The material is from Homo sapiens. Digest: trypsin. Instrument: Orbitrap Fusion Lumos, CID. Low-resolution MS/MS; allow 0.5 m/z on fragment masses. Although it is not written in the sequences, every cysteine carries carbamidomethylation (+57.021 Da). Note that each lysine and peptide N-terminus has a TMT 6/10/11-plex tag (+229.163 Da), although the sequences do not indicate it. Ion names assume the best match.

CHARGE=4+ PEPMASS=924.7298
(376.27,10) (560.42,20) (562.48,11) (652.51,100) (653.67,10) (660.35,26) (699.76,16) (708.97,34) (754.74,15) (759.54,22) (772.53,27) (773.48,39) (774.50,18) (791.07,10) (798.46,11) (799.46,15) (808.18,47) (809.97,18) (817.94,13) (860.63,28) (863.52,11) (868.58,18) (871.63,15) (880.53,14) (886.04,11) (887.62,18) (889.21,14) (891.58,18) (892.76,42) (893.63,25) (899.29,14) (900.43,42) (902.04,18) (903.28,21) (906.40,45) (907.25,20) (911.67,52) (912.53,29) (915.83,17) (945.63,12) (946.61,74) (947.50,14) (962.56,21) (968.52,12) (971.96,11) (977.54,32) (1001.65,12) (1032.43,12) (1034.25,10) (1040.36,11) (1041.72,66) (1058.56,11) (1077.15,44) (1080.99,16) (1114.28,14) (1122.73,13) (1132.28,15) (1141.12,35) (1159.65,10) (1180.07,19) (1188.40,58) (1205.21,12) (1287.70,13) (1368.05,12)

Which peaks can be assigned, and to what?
{"y1 +K": 376.27, "y2 +W": 562.48, "y6": 946.61, "y8++ +IK": 708.97, "y9++ +T": 759.54, "y10++ +T": 809.97, "y11++ +T": 860.63, "y13++ +SM[+15.9949]": 977.54, "y14++ +Q": 1041.72, "y15++ +A": 1077.15, "y17++ +QQ": 1205.21, "y20+++ +GTQ": 899.29, "b4": 660.35, "b5 +I": 773.48, "b6 +N": 887.62, "b7 +N": 1001.65, "b8 +G": 1058.56, "b9 +T": 1159.65, "b10 +Q": 1287.70, "b13++ +QQA": 808.18, "b15++ +QS": 915.83, "b15-H2O++": 906.40, "b20-H2O++": 1188.40, "y7++ or y13+++": 652.51, "b5 M+1": 774.50, "y6 M+1": 947.50}

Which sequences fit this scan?
NTNTINNGTQQQAQSM[+15.9949]TTTIKPGDDWK, probability 99%

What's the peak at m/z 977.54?
m/z 977.54 is assigned as y13++, that is, the last 13 residues (SMTTTIKPGDDWK), charge 2+.

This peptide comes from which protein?
Probable ATP-dependent RNA helicase DDX6 (DDX6, P26196), residues 47 to 73.

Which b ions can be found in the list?
b4, b5, b6, b7, b8, b9, b10, b13 and b15.